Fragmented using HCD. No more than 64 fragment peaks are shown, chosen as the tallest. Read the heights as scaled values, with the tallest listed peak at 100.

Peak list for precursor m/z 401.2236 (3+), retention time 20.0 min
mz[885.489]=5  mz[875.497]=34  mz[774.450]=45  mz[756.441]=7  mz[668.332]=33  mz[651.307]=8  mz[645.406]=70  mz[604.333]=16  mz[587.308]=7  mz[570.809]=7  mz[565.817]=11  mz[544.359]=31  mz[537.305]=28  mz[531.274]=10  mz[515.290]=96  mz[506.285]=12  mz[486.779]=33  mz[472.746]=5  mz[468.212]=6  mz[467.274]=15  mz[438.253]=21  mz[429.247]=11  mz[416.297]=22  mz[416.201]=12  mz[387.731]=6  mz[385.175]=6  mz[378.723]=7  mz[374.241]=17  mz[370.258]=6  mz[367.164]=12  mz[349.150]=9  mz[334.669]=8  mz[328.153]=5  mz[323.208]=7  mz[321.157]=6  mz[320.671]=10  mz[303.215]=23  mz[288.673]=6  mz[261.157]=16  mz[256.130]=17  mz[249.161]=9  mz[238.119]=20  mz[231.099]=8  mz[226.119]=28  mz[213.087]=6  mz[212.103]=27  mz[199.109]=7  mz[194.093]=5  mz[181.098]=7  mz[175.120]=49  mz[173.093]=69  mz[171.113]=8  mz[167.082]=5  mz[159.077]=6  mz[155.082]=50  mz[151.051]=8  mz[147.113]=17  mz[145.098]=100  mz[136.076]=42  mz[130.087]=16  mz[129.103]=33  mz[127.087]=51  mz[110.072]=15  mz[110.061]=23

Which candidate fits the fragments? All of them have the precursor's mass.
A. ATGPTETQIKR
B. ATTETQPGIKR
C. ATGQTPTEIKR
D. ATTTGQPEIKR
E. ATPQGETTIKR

Chosen: A (ATGPTETQIKR).

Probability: 99%
Fragment assignments: 175.120 = y1, 303.215 = y2, 416.297 = y3, 544.359 = y4, 645.406 = y5, 323.208 = y5++, 774.450 = y6, 387.731 = y6++, 875.497 = y7, 438.253 = y7++, 486.779 = y8++, 515.290 = y9++, 565.817 = y10++, 173.093 = b2, 756.441 = y6-H2O, 378.723 = y6-H2O++, 429.247 = y7-H2O++, 506.285 = y9-H2O++, 155.082 = b2-H2O, 212.103 = b3-H2O, 145.098 = a2, 159.077 = internal TG, 171.113 = internal PT-CO, 181.098 = internal PT-H2O, 199.109 = internal PT, 213.087 = internal TE-H2O, 231.099 = internal TE, 238.119 = internal TGP-H2O, 256.130 = internal TGP, 328.153 = internal PTE, 385.175 = internal GPTE